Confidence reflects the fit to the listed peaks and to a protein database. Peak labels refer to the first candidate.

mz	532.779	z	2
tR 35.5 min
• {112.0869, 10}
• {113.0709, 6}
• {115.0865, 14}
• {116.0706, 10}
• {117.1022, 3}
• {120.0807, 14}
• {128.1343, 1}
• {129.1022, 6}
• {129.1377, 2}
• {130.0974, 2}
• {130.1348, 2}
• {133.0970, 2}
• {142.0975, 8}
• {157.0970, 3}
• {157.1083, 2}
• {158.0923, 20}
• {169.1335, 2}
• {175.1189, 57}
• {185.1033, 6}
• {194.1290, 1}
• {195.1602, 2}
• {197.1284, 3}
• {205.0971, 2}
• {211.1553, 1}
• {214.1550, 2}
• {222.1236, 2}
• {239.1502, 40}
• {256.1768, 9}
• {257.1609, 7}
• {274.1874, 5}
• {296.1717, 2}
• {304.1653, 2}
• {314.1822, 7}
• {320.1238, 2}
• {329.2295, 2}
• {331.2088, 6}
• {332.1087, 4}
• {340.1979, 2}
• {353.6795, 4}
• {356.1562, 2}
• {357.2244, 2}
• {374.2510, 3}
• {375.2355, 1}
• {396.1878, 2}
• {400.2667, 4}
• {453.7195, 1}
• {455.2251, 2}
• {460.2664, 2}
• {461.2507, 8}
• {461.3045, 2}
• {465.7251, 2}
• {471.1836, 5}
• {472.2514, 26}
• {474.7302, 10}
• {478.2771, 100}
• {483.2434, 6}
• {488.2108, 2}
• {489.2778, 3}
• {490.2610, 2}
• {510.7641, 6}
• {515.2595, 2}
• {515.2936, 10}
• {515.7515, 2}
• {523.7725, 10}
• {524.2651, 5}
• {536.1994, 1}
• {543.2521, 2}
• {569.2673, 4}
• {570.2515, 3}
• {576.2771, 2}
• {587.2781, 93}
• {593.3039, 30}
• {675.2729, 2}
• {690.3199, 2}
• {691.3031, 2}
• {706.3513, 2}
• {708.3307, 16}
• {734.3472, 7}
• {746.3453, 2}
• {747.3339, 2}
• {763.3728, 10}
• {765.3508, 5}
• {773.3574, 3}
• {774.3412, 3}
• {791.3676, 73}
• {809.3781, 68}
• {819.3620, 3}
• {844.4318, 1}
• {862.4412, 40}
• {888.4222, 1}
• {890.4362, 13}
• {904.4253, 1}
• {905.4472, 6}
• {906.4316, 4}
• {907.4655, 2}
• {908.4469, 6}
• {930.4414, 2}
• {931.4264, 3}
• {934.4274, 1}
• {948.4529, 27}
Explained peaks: 175.1189 [y1+ +R]; 274.1874 [y2+ +V]; 331.2088 [y3+ +G]; 478.2771 [y4+ +F]; 593.3039 [y5+ +D]; 708.3307 [y6+ +D]; 809.3781 [y7+ +T]; 483.2434 [y8++ +R]; 256.1768 [b2+ +VR]; 357.2244 [b3+ +T]; 472.2514 [b4+ +D]; 587.2781 [b5+ +D]; 734.3472 [b6+ +F]; 791.3676 [b7+ +G]; 396.1878 [b7++]; 890.4362 [b8+ +V]; 157.1083 [y1-H2O+]; 158.0923 [y1-NH3+]; 257.1609 [y2-NH3+]; 314.1822 [y3-NH3+]; 460.2664 [y4-H2O+]; 461.2507 [y4-NH3+]; 576.2771 [y5-NH3+]; 690.3199 [y6-H2O+]; 691.3031 [y6-NH3+]; 948.4529 [y8-NH3+]; 474.7302 [y8-NH3++]; 239.1502 [b2-NH3+]; 340.1979 [b3-NH3+]; 455.2251 [b4-NH3+]; 569.2673 [b5-H2O+]; 570.2515 [b5-NH3+]; 773.3574 [b7-H2O+]; 774.3412 [b7-NH3+]; 329.2295 [a3+]; 706.3513 [a6+]; 763.3728 [a7+]; 862.4412 [a8+]; 523.7725 [prec-H2O++]; 524.2651 [prec-NH3++]; 129.1022 [int. GV-CO]; 157.0970 [int. GV]; 205.0971 [int. FG]; 304.1653 [int. FGV]; 320.1238 [int. DFG]; 332.1087 [int. TDD]; 488.2108 [int. RTDD]; 112.0869 [imm(R-NH3)]; 120.0807 [imm(F)]
Assignment: VRTDDFGVR
Confidence in the match: 0.99
Modified residues: none
Formula: C45H73N15O15
Intensity explained: 82%
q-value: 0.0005
Order not fixed by the main ion series: none

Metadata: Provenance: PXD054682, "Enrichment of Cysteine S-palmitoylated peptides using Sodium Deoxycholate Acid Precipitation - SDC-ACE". Species in the dataset: Acyrthosiphon pisum and Mus musculus. Sample details: material: tissue membrane protein fraction (pooled TMT mix of six tissues); tmt channels: kidney, heart, brain, liver, brown adipose tissue, white adipose tissue (2 replicates each), tissue mixture; extract: SDC-ACE enriched de-palmitoylated peptides; method: TMTpro labelling, high pH RP fractionation, Orbitrap Exploris 480, HCD; fraction: high pH fraction 03. Protease used: trypsin. Ions fragmented via HCD.